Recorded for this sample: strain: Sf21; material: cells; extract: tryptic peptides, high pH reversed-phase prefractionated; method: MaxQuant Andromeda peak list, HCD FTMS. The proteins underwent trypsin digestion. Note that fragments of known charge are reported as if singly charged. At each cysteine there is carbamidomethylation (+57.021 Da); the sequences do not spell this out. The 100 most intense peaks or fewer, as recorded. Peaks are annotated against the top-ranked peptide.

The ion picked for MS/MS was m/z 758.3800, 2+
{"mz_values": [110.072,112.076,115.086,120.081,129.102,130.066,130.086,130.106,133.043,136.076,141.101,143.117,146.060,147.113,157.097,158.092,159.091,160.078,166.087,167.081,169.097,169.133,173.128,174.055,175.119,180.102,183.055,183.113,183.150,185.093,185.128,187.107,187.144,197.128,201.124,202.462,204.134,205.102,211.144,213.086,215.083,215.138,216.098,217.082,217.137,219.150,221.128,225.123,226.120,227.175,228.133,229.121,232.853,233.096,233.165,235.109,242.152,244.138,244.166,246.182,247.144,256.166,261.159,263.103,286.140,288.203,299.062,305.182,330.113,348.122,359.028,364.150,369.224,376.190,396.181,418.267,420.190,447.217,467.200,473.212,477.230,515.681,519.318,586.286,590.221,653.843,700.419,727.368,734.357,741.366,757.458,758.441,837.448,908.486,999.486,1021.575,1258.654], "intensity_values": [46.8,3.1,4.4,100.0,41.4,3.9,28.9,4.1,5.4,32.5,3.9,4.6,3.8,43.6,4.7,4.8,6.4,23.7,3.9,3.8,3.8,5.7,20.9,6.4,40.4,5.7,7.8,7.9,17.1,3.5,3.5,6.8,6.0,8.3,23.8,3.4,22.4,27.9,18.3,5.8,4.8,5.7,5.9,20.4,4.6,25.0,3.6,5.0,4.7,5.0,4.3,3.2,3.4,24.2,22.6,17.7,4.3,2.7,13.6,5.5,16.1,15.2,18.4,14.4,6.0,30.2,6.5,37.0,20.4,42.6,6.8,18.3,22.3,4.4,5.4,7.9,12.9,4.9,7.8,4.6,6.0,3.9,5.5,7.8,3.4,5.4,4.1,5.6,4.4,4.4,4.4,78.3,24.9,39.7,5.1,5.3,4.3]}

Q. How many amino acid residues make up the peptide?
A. The peptide has 14 residues.

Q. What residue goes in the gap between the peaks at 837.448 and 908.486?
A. Measured gap 71.038 versus residue mass 71.037: a match to alanine (A).

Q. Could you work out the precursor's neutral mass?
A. (m/z − 1.00728) × 2 = 1514.745 Da.

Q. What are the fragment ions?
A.
* 147.113 = y1
* 204.134 = y2
* 305.182 = y3
* 418.267 = y4
* 519.318 = y5
* 837.448 = y8
* 908.486 = y9
* 1021.575 = y10
* 233.096 = b2
* 348.122 = b3
* 129.102 = y1-H2O
* 130.086 = y1-NH3
* 187.107 = y2-NH3
* 215.083 = b2-H2O
* 330.113 = b3-H2O
* 205.102 = a2
* 242.152 = internal LAG
* 364.150 = internal TDF
* 376.190 = internal DFL
* 420.190 = internal GFNT
* 120.081 = F immonium
* 130.106 = y1-H2O isotope

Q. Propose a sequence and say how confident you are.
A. MTDFLAGFNTITGK (confidence 99%)

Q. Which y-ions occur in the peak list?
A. y1, y2, y3, y4, y5, y8, y9 and y10.